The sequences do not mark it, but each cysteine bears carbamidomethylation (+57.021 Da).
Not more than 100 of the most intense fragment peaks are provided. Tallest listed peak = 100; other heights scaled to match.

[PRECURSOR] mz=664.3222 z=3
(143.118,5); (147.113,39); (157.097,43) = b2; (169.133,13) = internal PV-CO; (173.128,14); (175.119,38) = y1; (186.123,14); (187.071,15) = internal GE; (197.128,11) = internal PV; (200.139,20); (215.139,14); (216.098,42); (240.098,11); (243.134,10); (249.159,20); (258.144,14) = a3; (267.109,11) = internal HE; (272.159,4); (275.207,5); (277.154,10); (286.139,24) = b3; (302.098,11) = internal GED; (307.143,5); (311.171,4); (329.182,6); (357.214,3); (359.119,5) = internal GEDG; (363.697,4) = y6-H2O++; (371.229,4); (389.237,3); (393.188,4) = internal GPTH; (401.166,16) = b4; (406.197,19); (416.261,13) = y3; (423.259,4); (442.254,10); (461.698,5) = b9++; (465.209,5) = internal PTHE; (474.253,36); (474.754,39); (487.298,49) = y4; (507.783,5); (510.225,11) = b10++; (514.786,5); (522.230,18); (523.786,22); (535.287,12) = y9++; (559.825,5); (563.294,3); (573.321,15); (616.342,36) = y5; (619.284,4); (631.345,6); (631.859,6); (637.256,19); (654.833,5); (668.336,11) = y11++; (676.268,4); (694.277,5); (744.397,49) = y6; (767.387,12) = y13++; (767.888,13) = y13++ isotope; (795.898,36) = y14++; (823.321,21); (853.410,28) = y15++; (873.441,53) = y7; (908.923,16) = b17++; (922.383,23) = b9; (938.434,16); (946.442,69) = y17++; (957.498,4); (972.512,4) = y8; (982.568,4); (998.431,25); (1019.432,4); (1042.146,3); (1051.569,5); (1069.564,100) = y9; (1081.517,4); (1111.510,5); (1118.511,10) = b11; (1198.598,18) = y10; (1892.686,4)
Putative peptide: VGEDGPTHEPVEQEAQIR
Estimated probability: 0.99
Runners-up: none found
Modified residues: none | Bonds covered: 15 of 17 | Measured neutral mass: 1989.945 Da | Order taken from the database: P6-T7, Q16-I17

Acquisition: Digestion of the proteins employed trypsin. Run on Q Exactive HF.